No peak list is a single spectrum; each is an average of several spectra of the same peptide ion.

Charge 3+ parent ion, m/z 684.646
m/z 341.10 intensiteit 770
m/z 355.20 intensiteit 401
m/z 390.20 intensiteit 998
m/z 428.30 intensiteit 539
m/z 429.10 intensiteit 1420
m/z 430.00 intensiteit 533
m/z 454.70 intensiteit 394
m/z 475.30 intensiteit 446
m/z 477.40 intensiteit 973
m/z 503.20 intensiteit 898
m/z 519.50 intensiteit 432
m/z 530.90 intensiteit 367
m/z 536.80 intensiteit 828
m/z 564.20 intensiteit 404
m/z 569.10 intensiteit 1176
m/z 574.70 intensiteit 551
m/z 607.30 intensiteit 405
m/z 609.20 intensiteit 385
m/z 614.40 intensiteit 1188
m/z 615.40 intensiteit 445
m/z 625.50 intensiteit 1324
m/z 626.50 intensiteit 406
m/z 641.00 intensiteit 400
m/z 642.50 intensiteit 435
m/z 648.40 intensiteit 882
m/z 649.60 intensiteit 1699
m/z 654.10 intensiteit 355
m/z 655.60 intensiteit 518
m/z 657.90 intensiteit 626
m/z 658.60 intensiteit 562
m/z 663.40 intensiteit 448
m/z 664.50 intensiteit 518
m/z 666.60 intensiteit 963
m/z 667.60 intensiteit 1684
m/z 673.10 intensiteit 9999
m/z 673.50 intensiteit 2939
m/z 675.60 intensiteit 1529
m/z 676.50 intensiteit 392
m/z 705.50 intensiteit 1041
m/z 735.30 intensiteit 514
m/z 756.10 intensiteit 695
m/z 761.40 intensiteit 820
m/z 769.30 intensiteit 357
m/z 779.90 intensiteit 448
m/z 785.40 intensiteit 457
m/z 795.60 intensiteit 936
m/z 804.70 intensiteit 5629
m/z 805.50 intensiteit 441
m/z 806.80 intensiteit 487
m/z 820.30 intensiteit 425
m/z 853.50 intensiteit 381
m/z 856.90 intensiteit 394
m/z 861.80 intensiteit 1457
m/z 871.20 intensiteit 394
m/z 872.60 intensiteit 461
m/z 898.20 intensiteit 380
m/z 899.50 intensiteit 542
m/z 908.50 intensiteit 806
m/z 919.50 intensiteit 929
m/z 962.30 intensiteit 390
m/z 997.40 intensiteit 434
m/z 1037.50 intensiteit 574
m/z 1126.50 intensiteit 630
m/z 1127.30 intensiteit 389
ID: QSDNPTC(+57.02)IVEFFHSTNR (0.99)
Modified residues: carbamidomethylation on C7 | Molecular formula: C87H130N26O30S | Monoisotopic mass: 2050.9167 Da | Share of listed intensity explained: 34% | Cleavages seen: 12 of 16 | Protein: Uncharacterized protein C211.03 (SPBC211.03c, Q9P7R8) | Order taken from the database: Q1-D3, T15-R17
Identified fragments: y3+ = 390.20, y4+ = 477.40, y5+ = 614.40, y6+ = 761.40, y7+ = 908.50, y8+ = 1037.50, y9++ = 569.10, y10++ = 625.50, y11++ = 705.50, y12++ = 756.10, y13++ = 804.70, y13+++ = 536.80, y14++ = 861.80, y13-H2O++ = 795.60, b7-H2O+ = 785.40, b10-H2O+ = 1126.50, y5+ 13C = 615.40, b10-H2O+ 13C = 1127.30

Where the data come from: Sample origin: Schizosaccharomyces pombe. Precursors were fragmented using CID. Fragment tolerance: 0.5 m/z.